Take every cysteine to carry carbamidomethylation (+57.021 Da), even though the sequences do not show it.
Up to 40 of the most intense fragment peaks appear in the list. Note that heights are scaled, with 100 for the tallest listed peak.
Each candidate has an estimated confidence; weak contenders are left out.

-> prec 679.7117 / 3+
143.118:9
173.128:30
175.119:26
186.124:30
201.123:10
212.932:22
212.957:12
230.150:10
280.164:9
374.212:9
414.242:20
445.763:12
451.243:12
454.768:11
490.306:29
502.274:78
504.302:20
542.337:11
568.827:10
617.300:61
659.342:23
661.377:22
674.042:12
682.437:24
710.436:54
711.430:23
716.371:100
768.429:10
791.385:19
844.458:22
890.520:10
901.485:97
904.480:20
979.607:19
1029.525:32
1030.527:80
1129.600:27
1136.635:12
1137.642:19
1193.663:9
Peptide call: SGIRKPAPTVEGKVDQAQR (confidence 99%)
PTMs: none
Formula: C86H149N29O28
Precursor mass error: +0.3 ppm
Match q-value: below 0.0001
Species: Dreissena polymorpha
Fragment ions: y1 (175.119), y3 (374.212), y4 (502.274), y5 (617.300), y6 (716.371), y7 (844.458), y8 (901.485), y8^2 (451.243), y9 (1030.527), y10 (1129.600), b4 (414.242), b5 (542.337), b7 (710.436), b9^2 (454.768), b10^2 (504.302), b11 (1136.635), b11^2 (568.827), b12 (1193.663), b13^2 (661.377), b15^2 (768.429), b9-H2O (890.520), b9-H2O^2 (445.763), a3 (230.150), a7 (682.437), p-NH3^3 (674.042), int TV-CO (173.128), int GK (186.124), int TV (201.123)

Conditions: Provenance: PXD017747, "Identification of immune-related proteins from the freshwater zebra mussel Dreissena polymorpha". Organism: Dreissena polymorpha. Peptides were generated by digestion with trypsin. Data acquired on Q Exactive HF.